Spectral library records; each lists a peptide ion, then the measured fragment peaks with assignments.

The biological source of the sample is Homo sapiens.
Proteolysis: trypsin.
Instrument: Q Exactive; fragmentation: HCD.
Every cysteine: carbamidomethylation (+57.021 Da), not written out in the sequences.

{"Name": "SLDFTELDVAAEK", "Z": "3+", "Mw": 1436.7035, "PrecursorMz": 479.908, "data": [[102.055, 3020, "imm. E"], [104.053, 497], [110.071, 397], [115.086, 392, "internal AA-CO"], [120.081, 3262, "imm. F"], [129.102, 2178, "y1-H2O"], [130.049, 433], [130.086, 1873, "y1-NH3"], [143.081, 917, "internal AA"], [147.112, 2573, "y1"], [159.091, 1454], [171.112, 376, "internal VA"], [173.092, 450, "internal AE-CO"], [173.128, 8135, "a2"], [187.108, 2186, "internal DV-CO"], [197.128, 407], [201.086, 508, "internal AE"], [201.123, 3792, "b2"], [203.102, 347, "internal TE-CO"], [213.086, 1092, "internal TE-H2O"], [215.102, 1378, "internal DV"], [229.118, 1725, "internal LD"], [231.097, 1174, "internal TE"], [231.112, 1035, "internal FT-H2O"], [235.108, 2991, "internal DF-CO"], [240.134, 1049], [242.149, 418, "internal VAA"], [249.123, 1013, "internal FT"], [258.144, 3301, "y2-H2O"], [263.102, 1117, "internal DF"], [272.124, 438, "internal AAE"], [276.155, 2769, "y2"], [286.140, 2065, "internal DVA"], [298.139, 411, "b3-H2O"], [303.876, 1283], [315.112, 382], [316.150, 4446, "b3"], [346.139, 2637, "internal DFT-H2O"], [347.191, 4231, "y3"], [357.176, 1025, "internal DVAA"], [360.154, 429, "internal FTE-H2O"], [364.150, 528, "internal DFT"], [378.166, 402, "internal FTE"], [399.186, 400], [415.159, 332], [418.229, 8384, "y4"], [435.223, 439], [452.212, 500], [475.181, 444], [517.296, 4871, "y5"], [546.253, 1151, "b5-H2O"], [564.263, 459, "b5"], [588.263, 408], [606.271, 349], [614.314, 467, "y6-H2O"], [632.323, 10000, "y6"], [657.285, 434], [675.298, 1313, "b6-H2O"], [693.310, 447, "b6"], [745.407, 3193, "y7"], [800.374, 359], [809.449, 1378], [874.449, 1094, "y8"], [975.496, 1283, "y9"]]}
Reliability: 99%

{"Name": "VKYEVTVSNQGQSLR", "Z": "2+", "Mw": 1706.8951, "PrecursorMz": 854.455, "data": [[121.060, 391], [126.055, 308], [129.102, 7637], [136.075, 529, "imm. Y"], [138.054, 242], [164.523, 296], [175.119, 900, "y1"], [183.149, 544], [186.076, 218], [201.123, 214, "internal VT"], [204.086, 252], [211.143, 204, "b2-NH3"], [228.170, 1970, "b2"], [256.165, 246], [265.118, 264, "internal YE-CO"], [288.202, 321, "y2"], [293.113, 1509, "internal YE"], [302.150, 299], [320.160, 1096], [373.222, 381, "b3-H2O"], [375.235, 498, "y3"], [391.233, 1189, "b3"], [392.181, 863, "internal YEV"], [421.207, 336, "internal KYE"], [449.202, 1489], [475.218, 414], [492.280, 348, "a4"], [493.228, 359, "internal YEVT"], [502.264, 249, "b4-H2O"], [520.275, 1486, "b4"], [530.258, 263], [548.270, 1268], [560.315, 855, "y5"], [591.348, 622, "a5"], [619.344, 1022, "b5"], [621.324, 279], [649.316, 230], [672.330, 275], [688.373, 616, "y6"], [702.379, 433, "b6-H2O"], [716.355, 340], [720.392, 748, "b6"], [796.407, 312, "y14-NH3^2+"], [801.450, 393, "b7-H2O"], [802.414, 1586, "y7"], [804.918, 1510, "y14^2+"], [815.699, 244], [819.458, 679, "b7"], [845.449, 383, "precursor-H2O^2+"], [845.943, 698, "precursor-NH3^2+"], [846.419, 333], [872.420, 343, "y8-NH3"], [889.446, 7271, "y8"], [988.515, 3696, "y9"], [1071.555, 323, "y10-H2O"], [1072.534, 451, "y10-NH3"], [1089.561, 10000, "y10"], [1188.629, 4707, "y11"], [1235.592, 220], [1299.658, 378, "y12-H2O"], [1317.672, 4077, "y12"], [1462.713, 217, "y13-H2O"], [1463.722, 406, "y13-NH3"], [1480.736, 7139, "y13"]]}
Reliability: 99%

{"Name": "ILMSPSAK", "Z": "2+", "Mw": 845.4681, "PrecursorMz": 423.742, "data": [[120.081, 966], [129.102, 3555, "y1-H2O"], [130.086, 4126, "y1-NH3"], [136.075, 1074], [147.112, 4912, "y1"], [169.133, 820], [175.119, 911], [183.149, 682], [185.092, 382], [187.144, 981], [197.128, 452], [199.180, 4714, "a2"], [203.102, 941], [211.143, 428], [218.150, 629, "y2"], [221.128, 792], [227.113, 520], [227.175, 1316, "b2"], [238.118, 520], [238.652, 1852], [244.141, 403], [244.165, 370], [246.156, 355], [249.123, 405], [249.160, 1509], [252.650, 451], [287.179, 939], [291.134, 852], [301.176, 1743], [305.181, 397, "y3"], [308.160, 353], [322.187, 499], [334.212, 347], [343.234, 809], [366.208, 540], [371.200, 387], [374.181, 452], [378.257, 349], [384.223, 588, "y4-H2O"], [391.209, 1074], [402.234, 4302, "y4"], [406.207, 1526], [406.703, 536], [407.188, 833], [408.183, 1071], [456.191, 363], [471.255, 348, "y5-H2O"], [476.297, 1132], [489.266, 2059, "y5"], [504.292, 10000], [519.269, 888], [520.273, 1892], [521.270, 3113], [601.344, 663], [602.296, 692, "y6-H2O"], [614.293, 437], [615.296, 1193], [620.306, 5986, "y6"], [632.358, 845], [634.355, 1687], [672.417, 6748], [700.412, 3638], [731.408, 477], [733.389, 2937, "y7"]]}
Reliability: 99%

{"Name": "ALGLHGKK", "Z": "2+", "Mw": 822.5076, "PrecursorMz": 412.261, "data": [[110.071, 3469, "imm. H"], [112.087, 234], [129.102, 4736, "y1-H2O"], [130.086, 2301, "y1-NH3"], [136.075, 581], [143.117, 461], [147.112, 2808, "y1"], [153.102, 1207], [157.133, 8853, "a2"], [166.061, 2339], [175.119, 570], [183.149, 399], [185.128, 2057, "b2"], [186.123, 523, "internal GK"], [195.087, 591, "internal HG"], [223.155, 1044, "internal LH-CO"], [234.123, 1345], [235.147, 246, "y4^2+"], [242.149, 1218, "b3"], [248.114, 250], [249.098, 458], [251.150, 2725, "internal LH"], [252.170, 541], [262.140, 1683], [264.168, 734], [275.207, 437, "y2"], [290.160, 641], [298.163, 426], [298.665, 960], [303.867, 310], [303.888, 521], [308.171, 1434, "internal GLH"], [312.155, 528], [320.200, 1776, "y6^2+"], [323.182, 1061, "internal HGK"], [327.174, 490], [332.228, 1260, "y3"], [336.699, 729], [345.213, 563], [352.107, 392], [355.206, 444], [365.192, 898, "internal GLHG"], [367.737, 479], [371.190, 467], [376.742, 2373, "y7^2+"], [395.200, 550], [403.255, 535, "precursor-H2O^2+"], [427.196, 322], [451.278, 252, "y4-H2O"], [458.260, 2659], [459.263, 3225], [462.255, 221], [469.287, 2306, "y4"], [492.290, 461, "b5"], [493.287, 1378], [511.298, 410], [561.324, 487], [582.370, 483, "y5"], [606.370, 217], [621.381, 698], [639.392, 10000, "y6"], [677.406, 471, "b7"], [695.419, 653], [752.474, 745, "y7"]]}
Reliability: 99%